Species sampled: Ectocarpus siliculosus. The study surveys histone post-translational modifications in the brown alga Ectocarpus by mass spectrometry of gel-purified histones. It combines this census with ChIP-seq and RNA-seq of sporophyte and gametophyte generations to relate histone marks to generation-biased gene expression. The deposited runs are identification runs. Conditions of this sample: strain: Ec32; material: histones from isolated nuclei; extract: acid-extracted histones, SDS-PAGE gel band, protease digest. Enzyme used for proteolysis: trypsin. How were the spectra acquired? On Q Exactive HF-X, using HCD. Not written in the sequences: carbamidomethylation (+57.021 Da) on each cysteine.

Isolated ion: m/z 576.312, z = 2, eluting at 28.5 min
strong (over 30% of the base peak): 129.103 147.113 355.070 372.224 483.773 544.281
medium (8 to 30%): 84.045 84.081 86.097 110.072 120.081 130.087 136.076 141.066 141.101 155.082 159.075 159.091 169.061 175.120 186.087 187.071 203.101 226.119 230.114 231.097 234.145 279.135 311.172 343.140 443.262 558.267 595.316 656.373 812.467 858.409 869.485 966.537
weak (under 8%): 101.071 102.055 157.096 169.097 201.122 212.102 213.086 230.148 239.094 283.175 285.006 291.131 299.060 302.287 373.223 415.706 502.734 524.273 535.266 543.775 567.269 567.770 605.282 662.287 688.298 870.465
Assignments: 147.113 = y1 +K; 372.224 = y3 +PQ; 443.262 = y4 +A; 656.373 = y6 +NV; 812.467 = y8 +GV; 869.485 = y9 +G; 966.537 = y10 +P; 483.773 = y10++; 186.087 = b2 +AN; 129.103 = y1-H2O; 130.087 = y1-NH3; 169.061 = b2-NH3; 212.102 = PGG internal; 311.172 = PGGV internal; 84.045 = imm. Q-NH3; 84.081 = imm. K-NH3; 101.071 = imm. Q
Suggested sequence: ANPGGVNVAPQK, probability 0.99
Elemental formula: C49H82N16O16; Bond coverage: 7 of 11; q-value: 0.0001; Order not shown by the fragments: A1-N2, G5-V6, N7-V8, P10-Q11